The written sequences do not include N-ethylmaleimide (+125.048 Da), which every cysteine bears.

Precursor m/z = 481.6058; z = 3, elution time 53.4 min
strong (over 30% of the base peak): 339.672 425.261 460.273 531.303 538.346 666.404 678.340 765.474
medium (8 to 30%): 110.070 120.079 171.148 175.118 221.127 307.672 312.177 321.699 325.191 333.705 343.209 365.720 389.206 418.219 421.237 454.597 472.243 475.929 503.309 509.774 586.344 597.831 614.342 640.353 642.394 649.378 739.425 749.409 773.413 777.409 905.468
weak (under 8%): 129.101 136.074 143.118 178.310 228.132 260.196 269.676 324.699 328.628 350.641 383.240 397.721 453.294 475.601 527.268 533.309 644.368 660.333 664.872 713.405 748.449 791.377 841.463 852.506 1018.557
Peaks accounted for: y1+ +R = 175.118 | y2+ +H = 312.177 | y3+ +L = 425.261 | y4+ +L = 538.346 | y4++ = 269.676 | y5+ +Q = 666.404 | y5++ = 333.705 | y6+ +V = 765.474 | y6++ = 383.240 | b4+ = 418.219 | b5+ +L = 531.303 | b6+ +M[Oxidation] = 678.340 | b6++ = 339.672 | b7+ +V = 777.409 | b7++ = 389.206 | b8+ +Q = 905.468 | b9+ +L = 1018.557 | b9++ = 509.774 | y5-NH3+ = 649.378 | y5-NH3++ = 325.191 | y6-NH3+ = 748.449 | b6-CH4SO+ = 614.342 | b6-H2O+ = 660.333 | b7-CH4SO+ = 713.405 | b8-CH4SO+ = 841.463 | a5+ = 503.309 | a7+ = 749.409 | prec-CH4SO+++ = 460.273 | prec-H2O+++ = 475.601 | prec-NH3+++ = 475.929 | int. VQ = 228.132 | immonium H = 110.070 | immonium F = 120.079
Peptide candidates:
* RFGGLM[Oxidation]VQLLHR, confident, 99%
Modifications: oxidation on M6 | Chemical formula: C64H107N21O15S | Monoisotopic mass: 1441.7976 Da | Error: -1.4 ppm | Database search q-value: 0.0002 | Measured neutral mass: 1441.796 Da | Order not shown by the fragments: R1-G4

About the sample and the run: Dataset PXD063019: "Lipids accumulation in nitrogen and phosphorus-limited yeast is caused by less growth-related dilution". Organisms in this study: Yarrowia lipolytica and Rhodotorula toruloides. Recorded for this sample: strain: IFO0880; material: cells; method: label-free data-dependent acquisition, Orbitrap Fusion Lumos. Proteins were digested with trypsin. Precursors were fragmented using HCD.